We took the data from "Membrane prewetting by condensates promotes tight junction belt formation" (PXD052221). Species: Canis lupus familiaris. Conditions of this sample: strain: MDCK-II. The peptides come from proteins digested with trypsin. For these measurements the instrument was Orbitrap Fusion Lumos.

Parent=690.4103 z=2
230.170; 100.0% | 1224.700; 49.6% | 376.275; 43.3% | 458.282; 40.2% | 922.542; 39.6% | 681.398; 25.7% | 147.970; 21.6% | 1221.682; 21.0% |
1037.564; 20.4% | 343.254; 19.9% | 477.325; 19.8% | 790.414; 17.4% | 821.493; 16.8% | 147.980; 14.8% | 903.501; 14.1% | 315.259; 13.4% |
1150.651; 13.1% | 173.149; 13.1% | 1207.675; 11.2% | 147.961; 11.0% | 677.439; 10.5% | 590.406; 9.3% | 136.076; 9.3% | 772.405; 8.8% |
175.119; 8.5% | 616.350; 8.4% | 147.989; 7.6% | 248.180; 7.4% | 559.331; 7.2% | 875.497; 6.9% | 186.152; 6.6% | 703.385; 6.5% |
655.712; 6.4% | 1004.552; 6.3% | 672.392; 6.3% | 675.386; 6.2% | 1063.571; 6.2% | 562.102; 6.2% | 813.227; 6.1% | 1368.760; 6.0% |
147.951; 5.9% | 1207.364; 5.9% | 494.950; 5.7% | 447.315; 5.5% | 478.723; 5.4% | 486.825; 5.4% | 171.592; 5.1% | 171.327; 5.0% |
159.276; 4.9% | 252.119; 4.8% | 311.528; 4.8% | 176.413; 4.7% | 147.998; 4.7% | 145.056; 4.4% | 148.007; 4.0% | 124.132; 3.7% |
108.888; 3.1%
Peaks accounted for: 230.17: intact tag, 315.26: a1, 343.25: b1, 376.28: y1, 458.28: b2, 477.33: y2, 559.33: b3, 590.41: y3, 616.35: b4, 675.39: a5, 677.44: y4, 681.40: precursor-H2O^2, 703.39: b5, 772.41: b6-H2O, 790.41: b6, 821.49: y6, 903.50: b7, 922.54: y7, 1004.55: b8, 1037.56: y8
Candidates, best first:
1) (tmt)-LDTGSSITK(tmt) (confidence 0.99)
PTMs: a TMT 6/10/11-plex tag on the N-terminus and a TMT 6/10/11-plex tag on K9
Precursor error: -0.9 ppm
Share of listed intensity explained: 57%
Bond coverage: 8 of 8
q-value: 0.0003
Protein: Centrosomal protein of 41 kDa (CEP41, A0A8I3NSZ7)
Taxon: Canis lupus